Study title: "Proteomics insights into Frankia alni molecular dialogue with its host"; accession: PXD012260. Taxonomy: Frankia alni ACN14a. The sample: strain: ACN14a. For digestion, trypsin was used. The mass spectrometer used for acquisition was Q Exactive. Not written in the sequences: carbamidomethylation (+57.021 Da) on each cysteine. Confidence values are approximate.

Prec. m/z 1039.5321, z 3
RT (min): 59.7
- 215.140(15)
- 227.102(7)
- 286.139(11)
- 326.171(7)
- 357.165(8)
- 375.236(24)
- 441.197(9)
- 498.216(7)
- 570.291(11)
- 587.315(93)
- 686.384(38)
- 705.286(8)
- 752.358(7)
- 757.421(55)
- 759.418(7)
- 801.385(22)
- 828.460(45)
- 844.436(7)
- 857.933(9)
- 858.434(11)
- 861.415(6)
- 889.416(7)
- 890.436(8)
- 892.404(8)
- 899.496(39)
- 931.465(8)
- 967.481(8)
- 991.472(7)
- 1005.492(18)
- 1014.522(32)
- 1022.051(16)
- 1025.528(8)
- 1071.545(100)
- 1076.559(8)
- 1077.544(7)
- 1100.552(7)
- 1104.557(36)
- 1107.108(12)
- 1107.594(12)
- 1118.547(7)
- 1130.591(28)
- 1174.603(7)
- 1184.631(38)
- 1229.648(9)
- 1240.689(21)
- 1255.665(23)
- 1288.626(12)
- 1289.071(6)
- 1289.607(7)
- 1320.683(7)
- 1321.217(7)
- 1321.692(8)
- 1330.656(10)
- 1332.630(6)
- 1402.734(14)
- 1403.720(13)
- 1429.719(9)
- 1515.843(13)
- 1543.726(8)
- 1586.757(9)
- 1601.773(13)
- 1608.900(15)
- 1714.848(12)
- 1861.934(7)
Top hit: LVVDDCFRVPEVDGLFALGDAAAVPDVTR, probability 99%
Mods: only the fixed ones
Chemical formula: C138H218N36O44S
Error: +3.1 ppm
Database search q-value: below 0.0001
Organism: Frankia alni
Observed mass: 3115.574 Da
Stretches of unproven order: L1-R8, P10-E11, D13-G14, P25-D26, V27-R29
Interpreted peaks: 375.236 [y3 +VTR], 587.315 [y5 +PD], 686.384 [y6 +V], 757.421 [y7 +A], 828.460 [y8 +A], 899.496 [y9 +A], 1014.522 [y10 +D], 1071.545 [y11 +G], 1184.631 [y12 +L], 1255.665 [y13 +A], 1402.734 [y14 +F], 844.436 [y17++ +DGL], 1005.492 [b8], 1104.557 [b9 +V], 1330.656 [b11 +PE], 1429.719 [b12 +V], 1601.773 [b14 +DG], 801.385 [b14++], 1714.848 [b15 +L], 857.933 [b15++], 1861.934 [b16 +F], 931.465 [b16++], 570.291 [y5-NH3], 1100.552 [b20-H2O++], 1076.559 [a9], 227.102 [internal PE], 286.139 [internal DGL], 326.171 [internal VPE], 441.197 [internal PEVD], 858.434 [b15++ isotope]